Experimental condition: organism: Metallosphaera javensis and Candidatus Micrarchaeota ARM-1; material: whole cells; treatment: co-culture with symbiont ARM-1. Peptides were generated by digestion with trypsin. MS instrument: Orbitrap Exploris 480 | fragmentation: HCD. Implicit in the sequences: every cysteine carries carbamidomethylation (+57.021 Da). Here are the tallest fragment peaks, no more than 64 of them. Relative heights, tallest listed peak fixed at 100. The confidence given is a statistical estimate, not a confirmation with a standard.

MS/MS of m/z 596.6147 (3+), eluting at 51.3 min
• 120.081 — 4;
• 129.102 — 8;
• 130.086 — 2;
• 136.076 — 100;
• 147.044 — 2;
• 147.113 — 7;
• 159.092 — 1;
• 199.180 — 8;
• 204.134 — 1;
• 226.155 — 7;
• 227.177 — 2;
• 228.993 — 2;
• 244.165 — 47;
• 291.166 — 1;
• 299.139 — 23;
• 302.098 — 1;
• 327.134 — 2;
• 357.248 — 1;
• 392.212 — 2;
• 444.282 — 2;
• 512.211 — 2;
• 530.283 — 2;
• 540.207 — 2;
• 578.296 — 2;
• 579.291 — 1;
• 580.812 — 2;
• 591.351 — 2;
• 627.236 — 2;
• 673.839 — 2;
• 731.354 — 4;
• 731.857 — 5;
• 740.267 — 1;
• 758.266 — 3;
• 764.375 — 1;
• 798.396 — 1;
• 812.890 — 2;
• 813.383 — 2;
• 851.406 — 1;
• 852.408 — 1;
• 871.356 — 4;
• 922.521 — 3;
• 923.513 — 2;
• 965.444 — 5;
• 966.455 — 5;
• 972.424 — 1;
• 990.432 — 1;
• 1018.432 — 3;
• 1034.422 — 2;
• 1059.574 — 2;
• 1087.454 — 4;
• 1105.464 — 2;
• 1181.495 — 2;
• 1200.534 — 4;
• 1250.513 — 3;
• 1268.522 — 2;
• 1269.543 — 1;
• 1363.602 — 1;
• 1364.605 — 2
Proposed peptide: YYDGETHSMLFSIPK
P(correct): 99%
Molecular formula: C82H118N18O25S; Monoisotopic mass: 1786.8236 Da; Intensity explained: 72%; Bond coverage: 10 of 14; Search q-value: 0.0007; Neutral mass: 1786.822 Da; Residues whose order the peaks leave open: G4-E5, H7-L10
Peak labels:
• 120.081 — 4 = imm(F);
• 129.102 — 8 = y1-H2O;
• 130.086 — 2 = y1-NH3;
• 136.076 — 100 = imm(Y);
• 147.044 — 2 = unassigned;
• 147.113 — 7 = y1;
• 159.092 — 1 = unassigned;
• 199.180 — 8 = unassigned;
• 204.134 — 1 = unassigned;
• 226.155 — 7 = y2-H2O;
• 227.177 — 2 = unassigned;
• 228.993 — 2 = unassigned;
• 244.165 — 47 = y2;
• 291.166 — 1 = unassigned;
• 299.139 — 23 = a2;
• 302.098 — 1 = internal-DGE;
• 327.134 — 2 = b2;
• 357.248 — 1 = y3;
• 392.212 — 2 = unassigned;
• 444.282 — 2 = y4;
• 512.211 — 2 = unassigned;
• 530.283 — 2 = y9++;
• 540.207 — 2 = unassigned;
• 578.296 — 2 = unassigned;
• 579.291 — 1 = unassigned;
• 580.812 — 2 = y10++;
• 591.351 — 2 = y5;
• 627.236 — 2 = unassigned;
• 673.839 — 2 = y12++;
• 731.354 — 4 = y13++;
• 731.857 — 5 = y13++ iso1;
• 740.267 — 1 = unassigned;
• 758.266 — 3 = unassigned;
• 764.375 — 1 = unassigned;
• 798.396 — 1 = unassigned;
• 812.890 — 2 = y14++;
• 813.383 — 2 = unassigned;
• 851.406 — 1 = unassigned;
• 852.408 — 1 = unassigned;
• 871.356 — 4 = unassigned;
• 922.521 — 3 = unassigned;
• 923.513 — 2 = unassigned;
• 965.444 — 5 = unassigned;
• 966.455 — 5 = unassigned;
• 972.424 — 1 = unassigned;
• 990.432 — 1 = unassigned;
• 1018.432 — 3 = unassigned;
• 1034.422 — 2 = unassigned;
• 1059.574 — 2 = y9;
• 1087.454 — 4 = unassigned;
• 1105.464 — 2 = unassigned;
• 1181.495 — 2 = unassigned;
• 1200.534 — 4 = unassigned;
• 1250.513 — 3 = unassigned;
• 1268.522 — 2 = unassigned;
• 1269.543 — 1 = unassigned;
• 1363.602 — 1 = unassigned;
• 1364.605 — 2 = unassigned